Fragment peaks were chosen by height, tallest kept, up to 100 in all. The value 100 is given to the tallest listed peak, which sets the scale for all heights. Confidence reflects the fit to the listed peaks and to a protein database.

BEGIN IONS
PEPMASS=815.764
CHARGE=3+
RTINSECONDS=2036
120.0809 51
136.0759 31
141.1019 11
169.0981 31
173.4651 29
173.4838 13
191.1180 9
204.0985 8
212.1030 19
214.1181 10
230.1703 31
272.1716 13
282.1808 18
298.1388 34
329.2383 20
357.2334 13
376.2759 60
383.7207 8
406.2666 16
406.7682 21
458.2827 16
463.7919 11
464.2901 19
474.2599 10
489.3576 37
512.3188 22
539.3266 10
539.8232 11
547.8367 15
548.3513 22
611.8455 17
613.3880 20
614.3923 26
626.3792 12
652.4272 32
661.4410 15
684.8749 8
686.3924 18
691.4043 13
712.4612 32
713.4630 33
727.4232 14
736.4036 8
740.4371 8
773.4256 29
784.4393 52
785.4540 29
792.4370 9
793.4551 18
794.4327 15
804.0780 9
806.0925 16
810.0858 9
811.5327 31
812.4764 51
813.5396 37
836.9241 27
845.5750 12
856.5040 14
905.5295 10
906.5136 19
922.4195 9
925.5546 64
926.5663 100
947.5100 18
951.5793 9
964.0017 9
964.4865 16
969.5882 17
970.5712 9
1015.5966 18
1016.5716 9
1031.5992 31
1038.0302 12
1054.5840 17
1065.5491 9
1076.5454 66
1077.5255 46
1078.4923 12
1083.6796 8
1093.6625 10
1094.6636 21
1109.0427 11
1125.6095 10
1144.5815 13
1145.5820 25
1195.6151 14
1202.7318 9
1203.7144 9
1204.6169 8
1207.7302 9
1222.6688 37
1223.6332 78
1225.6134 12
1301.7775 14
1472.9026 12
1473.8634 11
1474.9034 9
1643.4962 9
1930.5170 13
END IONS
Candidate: [+229.1629]-VEPATGYEFPAELC[+57.0215]YLK[+229.1629], 99%
Modifications: a TMT 6/10/11-plex tag on the N-terminus, carbamidomethylation on C14 and a TMT 6/10/11-plex tag on K17 | Formula: C108[13C]8H175N21[15N]2O32S | Theoretical neutral mass: 2444.2703 Da | Protein: Chalcone-flavonone isomerase family protein (CHLRE_01g007600v5, A0A2K3E5A4) | Protein positions: 62-78 | Precursor neutral mass: 2444.270 Da
Fragment matches: 1223.6332 = b9, 1076.5454 = b8, 925.5546 = y5, 376.2759 = y1, 784.4393 = b6, 120.0809 = imm(F), 489.3576 = y2, 1222.6688 = y8, 298.1388 = int EPA, 652.4272 = y3, 230.1703 = intact tag, 136.0759 = imm(Y), 329.2383 = b1, 947.5100 = b7, 611.8455 = y8^2, 1054.5840 = y6, 458.2827 = b2, 727.4232 = b5, 626.3792 = b4, 1125.6095 = y7, 810.0858 = prec-17^3

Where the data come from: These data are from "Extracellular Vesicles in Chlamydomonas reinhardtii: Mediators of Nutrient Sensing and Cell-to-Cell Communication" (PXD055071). Taxon: Chlamydomonas reinhardtii. Cells grown in TAP or nitrogen-free TAP under continuous light at 25 °C; extracellular vesicles isolated from culture medium and proteins analysed by LC-MS/MS on an Orbitrap Fusion. Conditions of this sample: material: extracellular vesicles from culture medium. The proteins underwent trypsin digestion. Mass spectrometer: Orbitrap Fusion. Fragmentation method: HCD.